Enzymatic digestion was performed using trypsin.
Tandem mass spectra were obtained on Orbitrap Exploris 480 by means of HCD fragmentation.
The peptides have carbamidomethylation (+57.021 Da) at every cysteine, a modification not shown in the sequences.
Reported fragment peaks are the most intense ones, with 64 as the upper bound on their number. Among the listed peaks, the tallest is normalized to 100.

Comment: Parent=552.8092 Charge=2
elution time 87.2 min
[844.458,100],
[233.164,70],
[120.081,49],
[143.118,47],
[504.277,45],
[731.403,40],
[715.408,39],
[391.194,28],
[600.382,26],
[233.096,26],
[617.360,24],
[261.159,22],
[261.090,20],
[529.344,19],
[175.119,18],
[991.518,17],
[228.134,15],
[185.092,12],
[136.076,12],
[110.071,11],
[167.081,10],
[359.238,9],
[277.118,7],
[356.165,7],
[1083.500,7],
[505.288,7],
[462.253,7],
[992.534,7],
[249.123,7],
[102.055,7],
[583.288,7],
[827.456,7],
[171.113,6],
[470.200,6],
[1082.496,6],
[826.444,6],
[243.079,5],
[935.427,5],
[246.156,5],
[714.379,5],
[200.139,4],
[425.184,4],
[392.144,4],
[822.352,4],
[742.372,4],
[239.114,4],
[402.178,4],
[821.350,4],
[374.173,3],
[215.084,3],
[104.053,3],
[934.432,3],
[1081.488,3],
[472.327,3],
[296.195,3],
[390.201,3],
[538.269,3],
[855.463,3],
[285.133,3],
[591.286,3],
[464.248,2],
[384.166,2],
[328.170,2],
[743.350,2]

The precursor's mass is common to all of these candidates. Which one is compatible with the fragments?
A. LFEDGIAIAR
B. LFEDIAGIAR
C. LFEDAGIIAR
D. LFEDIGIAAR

C

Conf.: 0.99
Matched peaks: 102.055 E immonium, 120.081 F immonium, 143.118 internal-GI-28, 171.113 internal-GI, 175.119 y1, 233.164 a2, 246.156 y2, 249.123 internal-FE-28, 261.159 b2, 277.118 internal-FE, 359.238 y3, 390.201 b3, 392.144 internal-FED, 472.327 y4, 529.344 y5, 600.382 y6, 715.408 y7, 826.444 y8-18, 844.458 y8, 991.518 y9
Likely also present: EMLNILSER [z=2] - 261.090 b2, 374.173 b3, 391.194 y3, 504.277 y4, 617.360 y5, 731.403 y6